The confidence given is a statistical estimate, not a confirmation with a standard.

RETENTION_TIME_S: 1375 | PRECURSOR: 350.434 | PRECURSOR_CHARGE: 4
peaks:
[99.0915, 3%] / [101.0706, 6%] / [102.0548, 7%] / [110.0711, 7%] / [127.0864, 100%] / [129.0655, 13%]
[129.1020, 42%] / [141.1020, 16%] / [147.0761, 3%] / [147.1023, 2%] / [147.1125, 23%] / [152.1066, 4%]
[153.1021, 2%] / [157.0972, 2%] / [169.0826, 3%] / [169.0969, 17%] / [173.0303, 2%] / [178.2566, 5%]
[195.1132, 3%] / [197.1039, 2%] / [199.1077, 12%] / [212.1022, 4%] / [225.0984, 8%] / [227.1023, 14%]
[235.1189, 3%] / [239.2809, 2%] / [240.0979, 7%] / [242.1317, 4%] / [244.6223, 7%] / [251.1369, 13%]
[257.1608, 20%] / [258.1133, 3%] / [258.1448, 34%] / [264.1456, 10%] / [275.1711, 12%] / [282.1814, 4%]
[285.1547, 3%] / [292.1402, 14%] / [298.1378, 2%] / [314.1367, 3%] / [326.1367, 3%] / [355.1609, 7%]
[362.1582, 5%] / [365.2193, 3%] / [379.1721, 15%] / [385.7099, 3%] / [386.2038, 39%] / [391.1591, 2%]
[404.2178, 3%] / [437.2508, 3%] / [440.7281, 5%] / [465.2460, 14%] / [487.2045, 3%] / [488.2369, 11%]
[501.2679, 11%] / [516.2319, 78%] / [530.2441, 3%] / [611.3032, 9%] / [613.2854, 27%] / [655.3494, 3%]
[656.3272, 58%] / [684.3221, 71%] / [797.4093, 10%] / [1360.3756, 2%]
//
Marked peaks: 147.1125 is y1, 275.1711 is y2, 404.2178 is y3, 501.2679 is y4, 251.1369 is y4 2+, 292.1402 is b2, 379.1721 is b3, 516.2319 is b4, 613.2854 is b5, 684.3221 is b6, 797.4093 is b7, 129.1020 is y1-H2O, 257.1608 is y2-H2O, 258.1448 is y2-NH3, 386.2038 is y3-H2O, 242.1317 is y4-H2O 2+, 298.1378 is b5-H2O 2+, 440.7281 is b8-H2O 2+, 127.0864 is a1, 264.1456 is a2, 488.2369 is a4, 656.3272 is a6, 141.1020 is internal PA-CO, 169.0969 is internal PA, 197.1039 is internal HS-CO, 199.1077 is internal TP, 225.0984 is internal HS, 227.1023 is internal PE, 235.1189 is internal HP, 282.1814 is internal PAL, 355.1609 is internal PEQ, 362.1582 is internal HSH, 101.0706 is immonium Q, 102.0548 is immonium E, 110.0711 is immonium H
Call: (+57.02)-PHSHPALTPEQK (0.70)
Measured neutral mass: 1397.707 Da

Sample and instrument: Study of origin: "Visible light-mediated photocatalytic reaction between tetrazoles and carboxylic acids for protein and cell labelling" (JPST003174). Recorded for this sample: material: aldolase protein. Digestion of the proteins employed trypsin. The fragmentation method was HCD.